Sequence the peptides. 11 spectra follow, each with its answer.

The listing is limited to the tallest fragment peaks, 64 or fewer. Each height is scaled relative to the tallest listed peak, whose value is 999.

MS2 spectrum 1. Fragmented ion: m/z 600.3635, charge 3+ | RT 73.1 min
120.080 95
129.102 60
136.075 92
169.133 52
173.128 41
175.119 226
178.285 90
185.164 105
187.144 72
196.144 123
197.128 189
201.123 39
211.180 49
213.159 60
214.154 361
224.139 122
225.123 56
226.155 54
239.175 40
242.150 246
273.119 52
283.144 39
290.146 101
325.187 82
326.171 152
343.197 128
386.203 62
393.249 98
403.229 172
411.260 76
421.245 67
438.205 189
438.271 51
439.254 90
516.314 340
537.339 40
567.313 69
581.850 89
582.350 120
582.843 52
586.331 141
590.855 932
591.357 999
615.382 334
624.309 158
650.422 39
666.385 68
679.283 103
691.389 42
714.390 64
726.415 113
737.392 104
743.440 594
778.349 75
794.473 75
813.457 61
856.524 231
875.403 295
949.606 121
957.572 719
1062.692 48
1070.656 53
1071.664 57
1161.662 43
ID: VLSLPKPTIILSAYQR, 90%
Organism: Homo sapiens
Precursor neutral mass: 1798.069 Da
Annotated peaks: y1 at 175.12; y5 at 624.31; b9 at 949.61; a2 at 185.16; y6 at 737.39; immonium Y at 136.08; b2 at 213.16; b10 at 1062.69; y10 at 1161.66

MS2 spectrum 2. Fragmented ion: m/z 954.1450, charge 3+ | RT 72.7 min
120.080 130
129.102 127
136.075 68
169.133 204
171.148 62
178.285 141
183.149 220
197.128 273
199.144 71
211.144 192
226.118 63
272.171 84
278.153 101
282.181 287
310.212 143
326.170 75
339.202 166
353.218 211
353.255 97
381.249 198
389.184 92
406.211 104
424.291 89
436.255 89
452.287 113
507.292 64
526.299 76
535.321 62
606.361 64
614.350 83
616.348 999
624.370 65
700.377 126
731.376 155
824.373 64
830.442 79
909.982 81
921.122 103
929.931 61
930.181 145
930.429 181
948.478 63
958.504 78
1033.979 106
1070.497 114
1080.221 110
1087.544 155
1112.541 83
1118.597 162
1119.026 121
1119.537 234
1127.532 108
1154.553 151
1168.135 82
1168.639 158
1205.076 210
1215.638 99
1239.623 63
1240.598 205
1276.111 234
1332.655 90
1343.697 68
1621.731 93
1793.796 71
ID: VPLAATAGLNSDEMFQKEQVDPLQMK, 99%
Organism: Homo sapiens
Precursor neutral mass: 2859.413 Da
Annotated peaks: y5 at 616.35; internal PLA at 282.18; b2 at 197.13; y23++ at 1276.11; y19++ iso1 at 1119.54; internal PL-CO at 183.15; internal PLAA at 353.22; y21++ at 1205.08; y22++ at 1240.60; a2 at 169.13; b4 at 381.25; internal PL at 211.14; internal PLQ at 339.20; y6 at 731.38; y9 at 1087.54; y20++ at 1154.55; b3 at 310.21; immonium F at 120.08; y1-H2O at 129.10; y19++ at 1119.03; b5 at 452.29; y17++ at 1033.98; y3 at 406.21; y25+++ at 921.12; y2 at 278.15; y10 at 1215.64; a4 at 353.26; y3-NH3 at 389.18; y24++ at 1332.66; a5 at 424.29; y7 at 830.44; y8 at 958.50; internal DPL at 326.17; y11 at 1343.70; b7 at 624.37; b7-H2O at 606.36; b13 at 1239.62; b6-H2O at 535.32

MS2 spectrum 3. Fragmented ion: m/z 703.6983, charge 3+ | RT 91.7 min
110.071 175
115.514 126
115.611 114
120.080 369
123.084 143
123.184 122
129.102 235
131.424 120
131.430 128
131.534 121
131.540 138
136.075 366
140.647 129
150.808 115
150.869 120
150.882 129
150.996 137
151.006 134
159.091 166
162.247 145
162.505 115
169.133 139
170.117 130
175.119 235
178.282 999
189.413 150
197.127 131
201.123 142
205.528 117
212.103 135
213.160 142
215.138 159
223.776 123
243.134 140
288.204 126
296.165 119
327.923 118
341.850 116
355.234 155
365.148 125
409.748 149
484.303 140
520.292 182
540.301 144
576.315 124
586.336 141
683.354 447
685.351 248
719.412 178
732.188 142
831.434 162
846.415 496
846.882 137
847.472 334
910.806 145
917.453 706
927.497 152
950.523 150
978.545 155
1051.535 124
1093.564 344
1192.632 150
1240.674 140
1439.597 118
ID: LEPHVFALADVAYYTMLR, 99%
Organism: Homo sapiens
Precursor neutral mass: 2108.073 Da
Annotated peaks: y7 at 917.45; y6 at 846.42; y5 at 683.35; immonium F at 120.08; immonium Y at 136.08; b10 at 1093.56; y12-NH3++ at 685.35; y1 at 175.12; y4 at 520.29; immonium H at 110.07; a2 at 215.14; b9 at 978.55; b11 at 1192.63; b2 at 243.13; y2 at 288.20; b5 at 576.32

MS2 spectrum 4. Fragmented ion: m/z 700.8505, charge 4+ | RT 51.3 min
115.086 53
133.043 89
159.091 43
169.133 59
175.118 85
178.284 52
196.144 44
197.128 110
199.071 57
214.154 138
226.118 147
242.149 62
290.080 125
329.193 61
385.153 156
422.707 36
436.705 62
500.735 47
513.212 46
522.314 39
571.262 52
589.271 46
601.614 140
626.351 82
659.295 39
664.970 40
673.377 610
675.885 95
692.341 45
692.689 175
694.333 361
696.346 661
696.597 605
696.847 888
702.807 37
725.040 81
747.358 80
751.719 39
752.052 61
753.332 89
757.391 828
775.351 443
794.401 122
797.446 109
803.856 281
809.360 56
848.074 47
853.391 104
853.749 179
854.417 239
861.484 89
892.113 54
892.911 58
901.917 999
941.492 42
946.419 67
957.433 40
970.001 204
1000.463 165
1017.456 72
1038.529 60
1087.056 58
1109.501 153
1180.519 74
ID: QLC[+57.0215]EPPHGC[+57.0215]QGSVVSFRPLEIPHR, 99%
Organism: Homo sapiens
Precursor neutral mass: 2799.373 Da
Annotated peaks: parent-NH3++++ iso1 at 696.85; y20+++ at 757.39; parent-H2O++++ at 696.35; parent-NH3++++ at 696.60; b14++ at 775.35; y17++ at 970.00; y22+++ at 853.75; y18+++ at 692.69; b3-NH3 at 385.15; a2 at 214.15; internal C[+57.0215]E at 290.08; y14++ at 797.45; y11++ at 675.89; immonium C(cam) at 133.04; y1 at 175.12; y10++ at 626.35; y19+++ at 725.04; b2 at 242.15; y18++ at 1038.53; y19++ at 1087.06; b4-H2O at 513.21; y16++ at 941.49; y4 at 522.31

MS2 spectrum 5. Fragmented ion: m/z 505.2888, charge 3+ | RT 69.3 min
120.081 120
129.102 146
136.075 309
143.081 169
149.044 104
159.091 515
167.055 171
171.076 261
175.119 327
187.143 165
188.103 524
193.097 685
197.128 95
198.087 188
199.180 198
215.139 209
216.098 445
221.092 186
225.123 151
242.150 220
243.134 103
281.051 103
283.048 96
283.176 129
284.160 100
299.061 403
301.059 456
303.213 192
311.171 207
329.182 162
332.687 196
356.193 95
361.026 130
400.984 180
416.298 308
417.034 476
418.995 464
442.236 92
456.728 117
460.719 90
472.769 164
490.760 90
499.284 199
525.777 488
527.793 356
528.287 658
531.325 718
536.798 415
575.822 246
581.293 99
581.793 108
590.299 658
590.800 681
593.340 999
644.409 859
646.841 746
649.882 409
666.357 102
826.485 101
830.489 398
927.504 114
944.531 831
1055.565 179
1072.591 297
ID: NTLLQNWLDIKR, 99%
Organism: Homo sapiens
Precursor neutral mass: 1512.845 Da
Annotated peaks: y9++ at 593.34; y5 at 644.41; y7 at 944.53; y4 at 531.33; y8-NH3++ at 528.29; a2 at 188.10; immonium W at 159.09; b2 at 216.10; y8++ at 536.80; y10++ at 649.88; y6 at 830.49; y8-H2O++ at 527.79; y1 at 175.12; y3 at 416.30; y8 at 1072.59; internal LQ at 242.15; internal TL at 215.14; b3-H2O at 311.17; parent-H2O+++ at 499.28; y2 at 303.21; b2-H2O at 198.09; y8-NH3 at 1055.57; internal TL-CO at 187.14; y7++ at 472.77; b3 at 329.18; y7-NH3 at 927.50; b6-H2O at 666.36; internal LQN at 356.19; internal TL-H2O at 197.13

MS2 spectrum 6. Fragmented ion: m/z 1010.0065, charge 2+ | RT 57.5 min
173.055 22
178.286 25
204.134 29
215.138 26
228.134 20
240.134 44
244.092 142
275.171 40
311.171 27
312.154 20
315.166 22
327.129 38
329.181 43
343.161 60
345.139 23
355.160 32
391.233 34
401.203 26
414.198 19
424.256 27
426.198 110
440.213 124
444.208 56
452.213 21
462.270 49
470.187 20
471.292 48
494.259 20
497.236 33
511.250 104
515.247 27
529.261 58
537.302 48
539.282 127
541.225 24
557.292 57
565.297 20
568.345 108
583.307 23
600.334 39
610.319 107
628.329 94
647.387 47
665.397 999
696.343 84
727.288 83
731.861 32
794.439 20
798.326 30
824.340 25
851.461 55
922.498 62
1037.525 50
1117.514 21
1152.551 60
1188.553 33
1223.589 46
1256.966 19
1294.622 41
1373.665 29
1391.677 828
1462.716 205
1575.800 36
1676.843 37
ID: DGAVTLAPAADDAGEPPPVAGK, 99%
Organism: Homo sapiens
Precursor neutral mass: 2017.998 Da
Annotated peaks: y7 at 665.40; y15 at 1391.68; y16 at 1462.72; b3 at 244.09; b6-H2O at 539.28; b5-H2O at 426.20; y6 at 568.35; b7-H2O at 610.32; b7 at 628.33; y15++ at 696.34; y10 at 922.50; y12 at 1152.55; b4 at 343.16; b6 at 557.29; b5 at 444.21; y9 at 851.46; y11 at 1037.53; internal PPPVA at 462.27; y5 at 471.29; y13 at 1223.59; internal APA at 240.13; internal GAVT at 329.18; y14 at 1294.62; y3 at 275.17; a7 at 600.33; y18 at 1676.84; y17 at 1575.80; internal PPPV at 391.23; y16++ at 731.86; internal PAAD at 355.16; y15-H2O at 1373.67; y2 at 204.13; internal APAA at 311.17; internal TL at 215.14; internal PAADDA at 541.23; b2 at 173.06; a4 at 315.17; internal GAV at 228.13; internal PAADD at 470.19; y8 at 794.44

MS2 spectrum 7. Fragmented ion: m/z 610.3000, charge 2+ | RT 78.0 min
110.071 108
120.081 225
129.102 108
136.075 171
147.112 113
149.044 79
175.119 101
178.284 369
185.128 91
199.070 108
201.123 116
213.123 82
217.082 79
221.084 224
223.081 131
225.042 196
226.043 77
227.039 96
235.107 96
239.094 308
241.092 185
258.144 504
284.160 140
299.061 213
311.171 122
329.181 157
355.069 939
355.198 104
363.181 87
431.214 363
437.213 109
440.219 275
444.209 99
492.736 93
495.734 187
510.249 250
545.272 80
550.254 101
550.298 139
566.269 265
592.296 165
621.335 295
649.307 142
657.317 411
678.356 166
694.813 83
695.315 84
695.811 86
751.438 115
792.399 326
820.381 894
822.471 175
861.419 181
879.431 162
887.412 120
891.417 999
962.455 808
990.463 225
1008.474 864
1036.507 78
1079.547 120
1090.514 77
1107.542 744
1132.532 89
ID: SGLAAYFFMGR, 99%
Organism: Homo sapiens
Precursor neutral mass: 1218.585 Da
Annotated peaks: y7 at 891.42; y6 at 820.38; y8 at 962.46; b3 at 258.14; y5 at 657.32; y4 at 510.25; immonium F at 120.08; immonium Y at 136.08; b4 at 329.18; b4-H2O at 311.17; y1 at 175.12; y3 at 363.18; b6-H2O at 545.27

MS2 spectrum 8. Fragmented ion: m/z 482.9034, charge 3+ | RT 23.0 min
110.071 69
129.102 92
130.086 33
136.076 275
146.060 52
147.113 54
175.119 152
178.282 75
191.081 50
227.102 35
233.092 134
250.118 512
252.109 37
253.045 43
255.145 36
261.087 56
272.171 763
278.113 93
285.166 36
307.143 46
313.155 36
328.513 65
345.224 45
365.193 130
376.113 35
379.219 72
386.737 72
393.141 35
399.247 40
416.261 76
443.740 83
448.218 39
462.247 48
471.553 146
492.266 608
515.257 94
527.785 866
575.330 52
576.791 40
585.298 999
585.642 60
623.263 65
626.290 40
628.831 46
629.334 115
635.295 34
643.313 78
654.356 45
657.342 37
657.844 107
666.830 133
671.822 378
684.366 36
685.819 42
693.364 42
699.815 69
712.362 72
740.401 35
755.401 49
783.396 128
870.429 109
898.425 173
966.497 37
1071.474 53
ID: NYDAPETVREPR, 99%
Organism: Homo sapiens
Precursor neutral mass: 1445.688 Da
Annotated peaks: y10++ at 585.30; y9++ at 527.79; y2 at 272.17; y8++ at 492.27; a2 at 250.12; immonium Y at 136.08; y1 at 175.12; y11++ at 666.83; b2 at 278.11; y7++ at 443.74; internal PETVRE at 712.36; y6++ at 379.22; b2-NH3 at 261.09; y10-NH3++ at 576.79; y8-NH3 at 966.50; y2-NH3 at 255.15; internal PE at 227.10; y6-NH3 at 740.40; b3-NH3 at 376.11; b3 at 393.14

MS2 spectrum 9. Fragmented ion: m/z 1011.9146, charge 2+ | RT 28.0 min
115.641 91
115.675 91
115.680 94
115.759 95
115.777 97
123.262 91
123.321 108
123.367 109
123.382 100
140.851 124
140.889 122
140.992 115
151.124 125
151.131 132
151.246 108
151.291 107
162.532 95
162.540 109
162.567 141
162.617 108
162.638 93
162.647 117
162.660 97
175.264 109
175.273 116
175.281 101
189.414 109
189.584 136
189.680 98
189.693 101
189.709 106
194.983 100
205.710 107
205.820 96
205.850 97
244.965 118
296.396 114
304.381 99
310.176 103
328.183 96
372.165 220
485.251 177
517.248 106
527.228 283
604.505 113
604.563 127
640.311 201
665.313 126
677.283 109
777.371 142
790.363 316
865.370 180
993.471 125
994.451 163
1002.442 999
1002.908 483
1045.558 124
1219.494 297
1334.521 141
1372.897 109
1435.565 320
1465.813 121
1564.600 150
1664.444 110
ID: QTAGTETDGC[+57.0215]PDLC[+57.0215]NGNGR, 90%
Organism: Homo sapiens
Precursor neutral mass: 2021.815 Da
Annotated peaks: y9 at 1002.44; parent-H2O++ at 1002.91; y13 at 1435.57; y7 at 790.36; y11 at 1219.49; y14 at 1564.60; y12 at 1334.52; y6 at 677.28; y5 at 517.25

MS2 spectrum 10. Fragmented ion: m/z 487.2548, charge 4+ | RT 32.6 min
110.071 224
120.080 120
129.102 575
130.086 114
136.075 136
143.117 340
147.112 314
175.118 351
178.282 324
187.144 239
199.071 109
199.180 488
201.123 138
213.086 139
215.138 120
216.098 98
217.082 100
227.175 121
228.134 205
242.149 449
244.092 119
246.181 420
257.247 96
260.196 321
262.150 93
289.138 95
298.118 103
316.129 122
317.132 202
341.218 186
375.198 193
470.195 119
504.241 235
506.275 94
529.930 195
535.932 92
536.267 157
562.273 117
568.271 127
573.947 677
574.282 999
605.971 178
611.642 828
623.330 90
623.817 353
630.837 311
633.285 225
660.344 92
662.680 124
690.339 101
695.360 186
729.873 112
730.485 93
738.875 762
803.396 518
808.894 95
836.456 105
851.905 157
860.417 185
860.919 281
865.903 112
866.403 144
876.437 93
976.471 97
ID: LLNESEKRPFVEEAER, 99%
Organism: Homo sapiens
Precursor neutral mass: 1944.990 Da
Annotated peaks: y14+++ iso1 at 574.28; y15+++ at 611.64; y12++ at 738.88; y14+++ at 573.95; y13++ at 803.40; a2 at 199.18; y1 at 175.12; y10++ at 630.84; y14++ iso1 at 860.92; y4 at 504.24; y5 at 633.29; y3 at 375.20; y11++ at 695.36; b3 at 341.22; y14++ at 860.42; y13+++ iso1 at 536.27; y14-NH3++ at 851.91; b2 at 227.18; immonium F at 120.08; y12-H2O++ at 729.87; y8 at 976.47; y13+++ at 535.93

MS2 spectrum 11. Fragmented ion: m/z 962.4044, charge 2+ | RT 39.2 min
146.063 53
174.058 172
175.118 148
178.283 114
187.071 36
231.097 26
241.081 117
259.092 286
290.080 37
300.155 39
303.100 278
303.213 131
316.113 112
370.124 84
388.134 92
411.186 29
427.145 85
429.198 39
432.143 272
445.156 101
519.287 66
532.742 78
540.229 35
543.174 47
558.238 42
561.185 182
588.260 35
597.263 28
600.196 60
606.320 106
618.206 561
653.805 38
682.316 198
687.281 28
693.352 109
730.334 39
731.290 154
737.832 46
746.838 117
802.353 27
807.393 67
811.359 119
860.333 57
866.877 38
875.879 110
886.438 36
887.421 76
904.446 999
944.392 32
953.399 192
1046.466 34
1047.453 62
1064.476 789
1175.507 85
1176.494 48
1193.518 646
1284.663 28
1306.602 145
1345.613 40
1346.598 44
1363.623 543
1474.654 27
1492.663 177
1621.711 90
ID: [+42.0106]-MEEEGLEC[+57.0215]PNSSSEKR, 99%
Organism: Homo sapiens
Precursor neutral mass: 1922.794 Da
Annotated peaks: y8 at 904.45; y9 at 1064.48; y10 at 1193.52; b5 at 618.21; y12 at 1363.62; internal EE at 259.09; b2 at 303.10; b3 at 432.14; y12++ at 682.32; parent-H2O++ at 953.40; b4 at 561.19; y13 at 1492.66; b1 at 174.06; b6 at 731.29; y1 at 175.12; y11 at 1306.60; y2 at 303.21; y14++ at 811.36; y13++ at 746.84; internal EE-H2O at 241.08; internal EEG at 316.11; y15++ at 875.88; y6 at 693.35; y5 at 606.32; internal EEEG at 445.16; internal EEE at 388.13; y14 at 1621.71; y10-H2O at 1175.51; internal EEE-H2O at 370.12; y9++ at 532.74; y8-NH3 at 887.42; y7 at 807.39; y4 at 519.29; y9-NH3 at 1047.45; b5-H2O at 600.20; b7 at 860.33; a1 at 146.06; y10-NH3 at 1176.49; b4-H2O at 543.17; y13-H2O++ at 737.83; y12-NH3 at 1346.60; y12-H2O at 1345.61; internal EEGL at 429.20; internal EGL at 300.16; y11++ at 653.81; y15-H2O++ at 866.88; internal EC[+57.0215] at 290.08; internal EG at 187.07; y8-H2O at 886.44; y10-H2O++ at 588.26; y9-H2O at 1046.47; y10++ at 597.26; y14-H2O++ at 802.35; y13-H2O at 1474.65; internal EE-CO at 231.10

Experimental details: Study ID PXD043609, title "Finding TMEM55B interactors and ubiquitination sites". Sample: Homo sapiens. Recorded for this sample: strain: U2OS; material: cells; genotype: overexpression of TMEM55B-GFP; extract: GFP immunoprecipitation, gel bands. Proteins were cut into peptides with trypsin. MS/MS on Orbitrap Fusion Lumos, fragmentation by HCD.